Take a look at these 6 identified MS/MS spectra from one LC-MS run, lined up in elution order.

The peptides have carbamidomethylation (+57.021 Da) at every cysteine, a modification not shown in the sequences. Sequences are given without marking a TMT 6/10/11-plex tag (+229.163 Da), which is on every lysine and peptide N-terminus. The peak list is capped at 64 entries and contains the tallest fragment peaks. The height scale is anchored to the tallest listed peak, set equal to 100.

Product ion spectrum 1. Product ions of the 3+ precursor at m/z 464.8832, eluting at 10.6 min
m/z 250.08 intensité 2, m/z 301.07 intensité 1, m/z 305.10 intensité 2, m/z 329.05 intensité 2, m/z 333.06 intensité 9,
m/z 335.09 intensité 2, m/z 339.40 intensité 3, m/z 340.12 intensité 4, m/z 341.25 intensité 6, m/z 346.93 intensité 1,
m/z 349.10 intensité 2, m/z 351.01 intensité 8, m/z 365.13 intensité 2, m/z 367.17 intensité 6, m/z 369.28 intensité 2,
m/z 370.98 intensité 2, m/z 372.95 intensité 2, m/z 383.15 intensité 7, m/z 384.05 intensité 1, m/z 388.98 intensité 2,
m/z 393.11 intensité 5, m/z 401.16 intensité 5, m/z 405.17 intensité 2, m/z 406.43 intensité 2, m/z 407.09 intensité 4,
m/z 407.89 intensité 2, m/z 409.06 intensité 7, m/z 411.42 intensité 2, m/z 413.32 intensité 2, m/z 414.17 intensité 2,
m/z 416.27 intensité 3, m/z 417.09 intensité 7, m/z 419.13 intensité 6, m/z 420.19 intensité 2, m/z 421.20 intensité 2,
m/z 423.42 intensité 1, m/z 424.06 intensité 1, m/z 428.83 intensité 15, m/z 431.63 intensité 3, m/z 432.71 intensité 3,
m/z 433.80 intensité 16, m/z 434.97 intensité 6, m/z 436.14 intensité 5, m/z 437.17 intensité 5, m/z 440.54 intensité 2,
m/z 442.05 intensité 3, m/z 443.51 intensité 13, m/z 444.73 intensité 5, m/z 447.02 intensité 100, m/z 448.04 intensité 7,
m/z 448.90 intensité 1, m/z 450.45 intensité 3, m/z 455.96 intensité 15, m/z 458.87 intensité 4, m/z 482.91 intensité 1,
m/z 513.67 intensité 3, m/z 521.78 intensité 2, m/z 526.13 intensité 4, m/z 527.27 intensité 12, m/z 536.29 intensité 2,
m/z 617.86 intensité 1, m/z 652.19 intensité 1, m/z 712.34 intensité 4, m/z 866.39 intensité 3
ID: HCPGGEGM(+15.99)FR (90%)
Matched peaks:
m/z 250.08 intensité 2 = unknown, m/z 301.07 intensité 1 = unknown, m/z 305.10 intensité 2 = unknown, m/z 329.05 intensité 2 = unknown, m/z 333.06 intensité 9 = unknown,
m/z 335.09 intensité 2 = unknown, m/z 339.40 intensité 3 = unknown, m/z 340.12 intensité 4 = unknown, m/z 341.25 intensité 6 = unknown, m/z 346.93 intensité 1 = unknown,
m/z 349.10 intensité 2 = unknown, m/z 351.01 intensité 8 = unknown, m/z 365.13 intensité 2 = unknown, m/z 367.17 intensité 6 = b1+, m/z 369.28 intensité 2 = unknown,
m/z 370.98 intensité 2 = unknown, m/z 372.95 intensité 2 = unknown, m/z 383.15 intensité 7 = unknown, m/z 384.05 intensité 1 = unknown, m/z 388.98 intensité 2 = unknown,
m/z 393.11 intensité 5 = unknown, m/z 401.16 intensité 5 = unknown, m/z 405.17 intensité 2 = unknown, m/z 406.43 intensité 2 = unknown, m/z 407.09 intensité 4 = unknown,
m/z 407.89 intensité 2 = unknown, m/z 409.06 intensité 7 = unknown, m/z 411.42 intensité 2 = unknown, m/z 413.32 intensité 2 = unknown, m/z 414.17 intensité 2 = unknown,
m/z 416.27 intensité 3 = unknown, m/z 417.09 intensité 7 = unknown, m/z 419.13 intensité 6 = unknown, m/z 420.19 intensité 2 = unknown, m/z 421.20 intensité 2 = unknown,
m/z 423.42 intensité 1 = unknown, m/z 424.06 intensité 1 = unknown, m/z 428.83 intensité 15 = unknown, m/z 431.63 intensité 3 = unknown, m/z 432.71 intensité 3 = unknown,
m/z 433.80 intensité 16 = y8++, m/z 434.97 intensité 6 = unknown, m/z 436.14 intensité 5 = unknown, m/z 437.17 intensité 5 = unknown, m/z 440.54 intensité 2 = unknown,
m/z 442.05 intensité 3 = unknown, m/z 443.51 intensité 13 = unknown, m/z 444.73 intensité 5 = unknown, m/z 447.02 intensité 100 = unknown, m/z 448.04 intensité 7 = unknown,
m/z 448.90 intensité 1 = unknown, m/z 450.45 intensité 3 = unknown, m/z 455.96 intensité 15 = unknown, m/z 458.87 intensité 4 = unknown, m/z 482.91 intensité 1 = unknown,
m/z 513.67 intensité 3 = y9++, m/z 521.78 intensité 2 = unknown, m/z 526.13 intensité 4 = y4+, m/z 527.27 intensité 12 = b2+, m/z 536.29 intensité 2 = unknown,
m/z 617.86 intensité 1 = unknown, m/z 652.19 intensité 1 = unknown, m/z 712.34 intensité 4 = y6+, m/z 866.39 intensité 3 = y8+

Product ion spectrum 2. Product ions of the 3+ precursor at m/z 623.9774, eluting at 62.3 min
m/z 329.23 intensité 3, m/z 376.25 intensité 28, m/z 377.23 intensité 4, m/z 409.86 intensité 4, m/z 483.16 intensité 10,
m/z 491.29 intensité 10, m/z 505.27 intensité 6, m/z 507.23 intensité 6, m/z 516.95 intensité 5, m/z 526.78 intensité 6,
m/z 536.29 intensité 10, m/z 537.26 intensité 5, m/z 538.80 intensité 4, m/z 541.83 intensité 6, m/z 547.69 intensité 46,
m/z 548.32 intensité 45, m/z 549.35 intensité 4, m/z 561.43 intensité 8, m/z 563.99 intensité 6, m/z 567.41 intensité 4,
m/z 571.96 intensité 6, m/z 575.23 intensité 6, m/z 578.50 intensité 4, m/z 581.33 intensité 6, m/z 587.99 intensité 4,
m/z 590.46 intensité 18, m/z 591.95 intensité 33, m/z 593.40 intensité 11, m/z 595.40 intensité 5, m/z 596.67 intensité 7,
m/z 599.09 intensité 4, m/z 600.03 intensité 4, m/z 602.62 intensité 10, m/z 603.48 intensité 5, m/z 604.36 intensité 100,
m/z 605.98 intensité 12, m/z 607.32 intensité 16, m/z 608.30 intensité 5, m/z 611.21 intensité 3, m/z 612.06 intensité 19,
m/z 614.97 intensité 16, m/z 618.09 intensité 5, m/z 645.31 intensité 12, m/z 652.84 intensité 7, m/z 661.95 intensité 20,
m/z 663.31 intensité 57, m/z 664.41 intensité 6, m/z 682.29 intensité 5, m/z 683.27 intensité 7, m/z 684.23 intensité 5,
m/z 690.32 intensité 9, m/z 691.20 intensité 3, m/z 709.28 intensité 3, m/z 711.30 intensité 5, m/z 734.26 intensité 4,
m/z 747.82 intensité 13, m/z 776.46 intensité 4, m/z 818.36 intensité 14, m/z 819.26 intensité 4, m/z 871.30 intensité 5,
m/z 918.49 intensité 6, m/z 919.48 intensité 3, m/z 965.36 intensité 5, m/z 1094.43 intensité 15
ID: DDGSTLM(+15.99)EIDGDK (99%)
Matched peaks:
m/z 329.23 intensité 3 = unknown, m/z 376.25 intensité 28 = y1+, m/z 377.23 intensité 4 = y1+ iso1, m/z 409.86 intensité 4 = unknown, m/z 483.16 intensité 10 = b7++,
m/z 491.29 intensité 10 = y2+, m/z 505.27 intensité 6 = unknown, m/z 507.23 intensité 6 = unknown, m/z 516.95 intensité 5 = unknown, m/z 526.78 intensité 6 = y7++,
m/z 536.29 intensité 10 = unknown, m/z 537.26 intensité 5 = unknown, m/z 538.80 intensité 4 = unknown, m/z 541.83 intensité 6 = unknown, m/z 547.69 intensité 46 = b8++,
m/z 548.32 intensité 45 = y3+, m/z 549.35 intensité 4 = y3+ iso1, m/z 561.43 intensité 8 = unknown, m/z 563.99 intensité 6 = unknown, m/z 567.41 intensité 4 = unknown,
m/z 571.96 intensité 6 = unknown, m/z 575.23 intensité 6 = unknown, m/z 578.50 intensité 4 = unknown, m/z 581.33 intensité 6 = unknown, m/z 587.99 intensité 4 = unknown,
m/z 590.46 intensité 18 = unknown, m/z 591.95 intensité 33 = unknown, m/z 593.40 intensité 11 = unknown, m/z 595.40 intensité 5 = unknown, m/z 596.67 intensité 7 = unknown,
m/z 599.09 intensité 4 = unknown, m/z 600.03 intensité 4 = unknown, m/z 602.62 intensité 10 = unknown, m/z 603.48 intensité 5 = unknown, m/z 604.36 intensité 100 = b9++,
m/z 605.98 intensité 12 = unknown, m/z 607.32 intensité 16 = unknown, m/z 608.30 intensité 5 = unknown, m/z 611.21 intensité 3 = unknown, m/z 612.06 intensité 19 = unknown,
m/z 614.97 intensité 16 = unknown, m/z 618.09 intensité 5 = unknown, m/z 645.31 intensité 12 = y4-H2O+, m/z 652.84 intensité 7 = unknown, m/z 661.95 intensité 20 = b10++,
m/z 663.31 intensité 57 = y4+, m/z 664.41 intensité 6 = y4+ iso1, m/z 682.29 intensité 5 = unknown, m/z 683.27 intensité 7 = unknown, m/z 684.23 intensité 5 = unknown,
m/z 690.32 intensité 9 = b11++, m/z 691.20 intensité 3 = unknown, m/z 709.28 intensité 3 = unknown, m/z 711.30 intensité 5 = unknown, m/z 734.26 intensité 4 = unknown,
m/z 747.82 intensité 13 = b12++, m/z 776.46 intensité 4 = y5+, m/z 818.36 intensité 14 = b6+, m/z 819.26 intensité 4 = b6+ iso1, m/z 871.30 intensité 5 = unknown,
m/z 918.49 intensité 6 = unknown, m/z 919.48 intensité 3 = unknown, m/z 965.36 intensité 5 = b7+, m/z 1094.43 intensité 15 = b8+

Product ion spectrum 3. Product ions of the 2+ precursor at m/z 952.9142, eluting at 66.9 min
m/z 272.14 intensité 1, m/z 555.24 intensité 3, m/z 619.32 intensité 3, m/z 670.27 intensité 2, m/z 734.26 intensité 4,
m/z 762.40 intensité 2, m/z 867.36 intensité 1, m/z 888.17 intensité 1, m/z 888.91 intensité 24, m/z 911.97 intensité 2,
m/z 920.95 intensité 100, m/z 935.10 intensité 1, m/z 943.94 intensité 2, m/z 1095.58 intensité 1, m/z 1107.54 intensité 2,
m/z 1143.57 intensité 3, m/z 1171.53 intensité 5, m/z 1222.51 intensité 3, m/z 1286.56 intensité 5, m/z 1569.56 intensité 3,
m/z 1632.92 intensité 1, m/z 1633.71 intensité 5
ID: CCM(+15.99)LFVDDM(+15.99)AEPR (90%)
Matched peaks:
m/z 272.14 intensité 1 = y2+, m/z 555.24 intensité 3 = unknown, m/z 619.32 intensité 3 = y5+, m/z 670.27 intensité 2 = unknown, m/z 734.26 intensité 4 = y6+,
m/z 762.40 intensité 2 = unknown, m/z 867.36 intensité 1 = unknown, m/z 888.17 intensité 1 = unknown, m/z 888.91 intensité 24 = unknown, m/z 911.97 intensité 2 = unknown,
m/z 920.95 intensité 100 = unknown, m/z 935.10 intensité 1 = unknown, m/z 943.94 intensité 2 = unknown, m/z 1095.58 intensité 1 = y9+, m/z 1107.54 intensité 2 = unknown,
m/z 1143.57 intensité 3 = a7+, m/z 1171.53 intensité 5 = b7+, m/z 1222.51 intensité 3 = unknown, m/z 1286.56 intensité 5 = b8+, m/z 1569.56 intensité 3 = unknown,
m/z 1632.92 intensité 1 = unknown, m/z 1633.71 intensité 5 = b11+

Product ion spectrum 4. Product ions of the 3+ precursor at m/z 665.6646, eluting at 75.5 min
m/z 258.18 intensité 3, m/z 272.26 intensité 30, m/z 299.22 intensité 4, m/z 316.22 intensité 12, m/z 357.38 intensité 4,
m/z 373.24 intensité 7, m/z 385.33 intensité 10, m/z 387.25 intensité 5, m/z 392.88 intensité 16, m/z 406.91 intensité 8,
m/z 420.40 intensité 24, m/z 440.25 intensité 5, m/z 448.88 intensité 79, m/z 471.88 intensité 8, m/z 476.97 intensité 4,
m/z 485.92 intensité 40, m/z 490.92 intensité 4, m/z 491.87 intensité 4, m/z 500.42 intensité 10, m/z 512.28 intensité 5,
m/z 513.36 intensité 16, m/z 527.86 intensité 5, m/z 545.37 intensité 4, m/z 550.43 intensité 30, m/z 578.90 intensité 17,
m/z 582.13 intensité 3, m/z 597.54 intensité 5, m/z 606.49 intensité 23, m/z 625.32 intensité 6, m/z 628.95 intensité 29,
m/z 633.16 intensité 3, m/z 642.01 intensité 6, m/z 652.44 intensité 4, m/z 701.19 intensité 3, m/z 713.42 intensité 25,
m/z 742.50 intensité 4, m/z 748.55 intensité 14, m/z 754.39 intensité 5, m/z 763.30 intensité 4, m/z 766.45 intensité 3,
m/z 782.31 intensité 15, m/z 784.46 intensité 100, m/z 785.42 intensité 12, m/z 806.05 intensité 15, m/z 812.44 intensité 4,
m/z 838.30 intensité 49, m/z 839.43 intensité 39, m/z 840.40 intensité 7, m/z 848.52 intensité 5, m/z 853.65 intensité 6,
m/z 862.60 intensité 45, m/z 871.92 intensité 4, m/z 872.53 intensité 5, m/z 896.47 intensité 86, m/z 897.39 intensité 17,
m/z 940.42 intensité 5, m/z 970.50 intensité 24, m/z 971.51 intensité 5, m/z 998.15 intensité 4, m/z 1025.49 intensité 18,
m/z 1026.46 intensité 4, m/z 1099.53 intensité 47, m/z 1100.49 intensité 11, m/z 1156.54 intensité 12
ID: EEGPAAWEGPNQDLPR (99%)
Matched peaks:
m/z 258.18 intensité 3 = unknown, m/z 272.26 intensité 30 = y2+, m/z 299.22 intensité 4 = unknown, m/z 316.22 intensité 12 = unknown, m/z 357.38 intensité 4 = unknown,
m/z 373.24 intensité 7 = unknown, m/z 385.33 intensité 10 = y3+, m/z 387.25 intensité 5 = unknown, m/z 392.88 intensité 16 = b6++, m/z 406.91 intensité 8 = unknown,
m/z 420.40 intensité 24 = y7++, m/z 440.25 intensité 5 = unknown, m/z 448.88 intensité 79 = y8++, m/z 471.88 intensité 8 = unknown, m/z 476.97 intensité 4 = unknown,
m/z 485.92 intensité 40 = b7++, m/z 490.92 intensité 4 = unknown, m/z 491.87 intensité 4 = unknown, m/z 500.42 intensité 10 = y4+, m/z 512.28 intensité 5 = unknown,
m/z 513.36 intensité 16 = y9++, m/z 527.86 intensité 5 = unknown, m/z 545.37 intensité 4 = b3+, m/z 550.43 intensité 30 = b8++, m/z 578.90 intensité 17 = b9++,
m/z 582.13 intensité 3 = unknown, m/z 597.54 intensité 5 = unknown, m/z 606.49 intensité 23 = y10++, m/z 625.32 intensité 6 = unknown, m/z 628.95 intensité 29 = unknown,
m/z 633.16 intensité 3 = unknown, m/z 642.01 intensité 6 = y11++, m/z 652.44 intensité 4 = unknown, m/z 701.19 intensité 3 = unknown, m/z 713.42 intensité 25 = b5+,
m/z 742.50 intensité 4 = y6+, m/z 748.55 intensité 14 = b12++, m/z 754.39 intensité 5 = y14++, m/z 763.30 intensité 4 = unknown, m/z 766.45 intensité 3 = b6-H2O+,
m/z 782.31 intensité 15 = unknown, m/z 784.46 intensité 100 = b6+, m/z 785.42 intensité 12 = b6+ iso1, m/z 806.05 intensité 15 = b13++, m/z 812.44 intensité 4 = unknown,
m/z 838.30 intensité 49 = unknown, m/z 839.43 intensité 39 = y7+, m/z 840.40 intensité 7 = y7+ iso1, m/z 848.52 intensité 5 = unknown, m/z 853.65 intensité 6 = unknown,
m/z 862.60 intensité 45 = b14++, m/z 871.92 intensité 4 = unknown, m/z 872.53 intensité 5 = unknown, m/z 896.47 intensité 86 = y8+, m/z 897.39 intensité 17 = y8+ iso1,
m/z 940.42 intensité 5 = unknown, m/z 970.50 intensité 24 = b7+, m/z 971.51 intensité 5 = b7+ iso1, m/z 998.15 intensité 4 = unknown, m/z 1025.49 intensité 18 = y9+,
m/z 1026.46 intensité 4 = y9+ iso1, m/z 1099.53 intensité 47 = b8+, m/z 1100.49 intensité 11 = b8+ iso1, m/z 1156.54 intensité 12 = b9+

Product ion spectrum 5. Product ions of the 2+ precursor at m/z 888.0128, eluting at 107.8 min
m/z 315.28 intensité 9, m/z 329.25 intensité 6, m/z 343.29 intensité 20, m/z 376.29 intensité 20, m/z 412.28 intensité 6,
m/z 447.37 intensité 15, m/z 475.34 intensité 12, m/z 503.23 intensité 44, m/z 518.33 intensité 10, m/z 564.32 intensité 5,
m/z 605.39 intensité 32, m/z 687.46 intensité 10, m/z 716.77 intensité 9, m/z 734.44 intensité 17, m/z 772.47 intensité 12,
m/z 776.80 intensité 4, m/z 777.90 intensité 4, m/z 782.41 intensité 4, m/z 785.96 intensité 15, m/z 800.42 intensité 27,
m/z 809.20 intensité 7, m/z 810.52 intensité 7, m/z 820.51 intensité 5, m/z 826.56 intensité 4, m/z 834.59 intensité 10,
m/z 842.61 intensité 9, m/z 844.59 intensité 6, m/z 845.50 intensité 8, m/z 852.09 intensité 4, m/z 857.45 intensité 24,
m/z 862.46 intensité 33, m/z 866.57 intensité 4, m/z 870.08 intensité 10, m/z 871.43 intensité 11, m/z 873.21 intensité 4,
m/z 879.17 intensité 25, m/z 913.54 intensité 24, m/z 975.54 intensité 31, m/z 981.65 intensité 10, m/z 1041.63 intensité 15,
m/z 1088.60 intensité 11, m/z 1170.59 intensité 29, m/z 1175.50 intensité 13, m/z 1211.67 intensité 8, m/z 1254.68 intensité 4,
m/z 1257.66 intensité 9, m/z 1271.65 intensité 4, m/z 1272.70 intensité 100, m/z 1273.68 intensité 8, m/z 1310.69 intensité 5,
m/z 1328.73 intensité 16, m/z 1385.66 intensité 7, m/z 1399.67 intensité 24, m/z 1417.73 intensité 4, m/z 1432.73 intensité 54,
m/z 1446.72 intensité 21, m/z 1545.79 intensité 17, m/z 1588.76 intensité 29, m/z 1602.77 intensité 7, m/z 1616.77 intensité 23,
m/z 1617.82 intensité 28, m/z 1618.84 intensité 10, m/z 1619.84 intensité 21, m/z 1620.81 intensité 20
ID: LCPSLIQESAAK (99%)
Matched peaks:
m/z 315.28 intensité 9 = a1+, m/z 329.25 intensité 6 = unknown, m/z 343.29 intensité 20 = b1+, m/z 376.29 intensité 20 = y1+, m/z 412.28 intensité 6 = unknown,
m/z 447.37 intensité 15 = y2+, m/z 475.34 intensité 12 = a2+, m/z 503.23 intensité 44 = b2+, m/z 518.33 intensité 10 = y3+, m/z 564.32 intensité 5 = unknown,
m/z 605.39 intensité 32 = y4+, m/z 687.46 intensité 10 = b4+, m/z 716.77 intensité 9 = y11++, m/z 734.44 intensité 17 = y5+, m/z 772.47 intensité 12 = a5+,
m/z 776.80 intensité 4 = unknown, m/z 777.90 intensité 4 = unknown, m/z 782.41 intensité 4 = b5-H2O+, m/z 785.96 intensité 15 = unknown, m/z 800.42 intensité 27 = b5+,
m/z 809.20 intensité 7 = unknown, m/z 810.52 intensité 7 = unknown, m/z 820.51 intensité 5 = unknown, m/z 826.56 intensité 4 = unknown, m/z 834.59 intensité 10 = unknown,
m/z 842.61 intensité 9 = unknown, m/z 844.59 intensité 6 = y6-H2O+, m/z 845.50 intensité 8 = y6-NH3+, m/z 852.09 intensité 4 = unknown, m/z 857.45 intensité 24 = unknown,
m/z 862.46 intensité 33 = y6+, m/z 866.57 intensité 4 = unknown, m/z 870.08 intensité 10 = unknown, m/z 871.43 intensité 11 = unknown, m/z 873.21 intensité 4 = unknown,
m/z 879.17 intensité 25 = prec-H2O++, m/z 913.54 intensité 24 = b6+, m/z 975.54 intensité 31 = y7+, m/z 981.65 intensité 10 = unknown, m/z 1041.63 intensité 15 = b7+,
m/z 1088.60 intensité 11 = y8+, m/z 1170.59 intensité 29 = b8+, m/z 1175.50 intensité 13 = unknown, m/z 1211.67 intensité 8 = unknown, m/z 1254.68 intensité 4 = y10-H2O+,
m/z 1257.66 intensité 9 = b9+, m/z 1271.65 intensité 4 = unknown, m/z 1272.70 intensité 100 = y10+, m/z 1273.68 intensité 8 = y10+ iso1, m/z 1310.69 intensité 5 = b10-H2O+,
m/z 1328.73 intensité 16 = b10+, m/z 1385.66 intensité 7 = unknown, m/z 1399.67 intensité 24 = b11+, m/z 1417.73 intensité 4 = unknown, m/z 1432.73 intensité 54 = y11+,
m/z 1446.72 intensité 21 = unknown, m/z 1545.79 intensité 17 = unknown, m/z 1588.76 intensité 29 = unknown, m/z 1602.77 intensité 7 = unknown, m/z 1616.77 intensité 23 = unknown,
m/z 1617.82 intensité 28 = unknown, m/z 1618.84 intensité 10 = unknown, m/z 1619.84 intensité 21 = unknown, m/z 1620.81 intensité 20 = unknown

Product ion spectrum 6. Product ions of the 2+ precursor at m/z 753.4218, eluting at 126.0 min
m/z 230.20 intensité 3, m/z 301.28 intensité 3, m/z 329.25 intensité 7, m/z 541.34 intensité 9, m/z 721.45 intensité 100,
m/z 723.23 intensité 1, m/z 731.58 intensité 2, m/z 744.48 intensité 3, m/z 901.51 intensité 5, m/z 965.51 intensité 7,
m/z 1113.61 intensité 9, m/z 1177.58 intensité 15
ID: VPDGM(+15.99)VGFIIGR (90%)
Matched peaks:
m/z 230.20 intensité 3 = unknown, m/z 301.28 intensité 3 = a1+, m/z 329.25 intensité 7 = b1+, m/z 541.34 intensité 9 = b3+, m/z 721.45 intensité 100 = unknown,
m/z 723.23 intensité 1 = unknown, m/z 731.58 intensité 2 = unknown, m/z 744.48 intensité 3 = unknown, m/z 901.51 intensité 5 = b7+, m/z 965.51 intensité 7 = y9+,
m/z 1113.61 intensité 9 = unknown, m/z 1177.58 intensité 15 = y11+

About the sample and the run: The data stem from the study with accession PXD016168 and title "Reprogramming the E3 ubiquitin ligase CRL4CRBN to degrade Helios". The sample is from Homo sapiens. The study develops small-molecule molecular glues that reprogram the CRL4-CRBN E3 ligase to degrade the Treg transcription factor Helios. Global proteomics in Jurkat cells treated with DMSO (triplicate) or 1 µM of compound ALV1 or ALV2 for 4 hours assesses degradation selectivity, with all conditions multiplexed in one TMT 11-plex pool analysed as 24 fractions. Sample details: run type: fraction series; strain: Jurkat; material: cells; health: T-cell acute lymphoblastic leukemia cell line; time: 4 hours; tmt channels: vehicle (DMSO) x3, ALV1 1 µM, ALV2 1 µM; fraction: 2. The peptides come from proteins digested with trypsin. Which instrument and fragmentation? Orbitrap Fusion Lumos and CID. Fragment tolerance: 0.5 m/z.